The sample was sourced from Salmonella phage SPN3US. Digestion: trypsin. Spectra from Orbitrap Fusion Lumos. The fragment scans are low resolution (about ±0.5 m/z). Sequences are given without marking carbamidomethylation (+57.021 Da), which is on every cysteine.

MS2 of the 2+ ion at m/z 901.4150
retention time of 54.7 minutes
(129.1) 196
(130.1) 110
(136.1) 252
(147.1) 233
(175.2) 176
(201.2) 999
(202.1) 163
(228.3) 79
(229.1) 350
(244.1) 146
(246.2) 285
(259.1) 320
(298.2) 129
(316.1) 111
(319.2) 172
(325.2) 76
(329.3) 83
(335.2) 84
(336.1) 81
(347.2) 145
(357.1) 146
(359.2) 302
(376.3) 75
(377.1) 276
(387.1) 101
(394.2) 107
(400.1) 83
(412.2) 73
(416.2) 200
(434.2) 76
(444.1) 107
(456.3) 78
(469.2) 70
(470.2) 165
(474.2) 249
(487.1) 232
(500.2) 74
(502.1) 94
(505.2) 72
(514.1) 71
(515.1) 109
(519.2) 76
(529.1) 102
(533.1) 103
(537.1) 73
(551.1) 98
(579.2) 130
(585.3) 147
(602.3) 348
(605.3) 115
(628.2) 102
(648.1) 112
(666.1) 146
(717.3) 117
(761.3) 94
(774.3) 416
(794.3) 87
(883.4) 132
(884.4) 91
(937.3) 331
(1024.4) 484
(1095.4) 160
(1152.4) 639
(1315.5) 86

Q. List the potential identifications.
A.
#1 DISNGYGASYGDQDIVK (confidence 99%)

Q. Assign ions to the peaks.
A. a2 201.2 | y11 1152.4 | y9 1024.4 | y7 774.3 | b2 229.1 | y5 602.3 | y8 937.3 | y3 359.2 | y2 246.2 | Imm-Y 136.1 | y4 474.2 | y1 147.1 | b5 487.1 | y1-H2O 129.1 | b5-NH3 470.2 | y10 1095.4 | y5-NH3 585.3 | b3-H2O 298.2 | y6 717.3 | b3 316.1 | b8-NH3 761.3 | y12 1315.5 | y4-H2O 456.3 | b4-H2O 412.2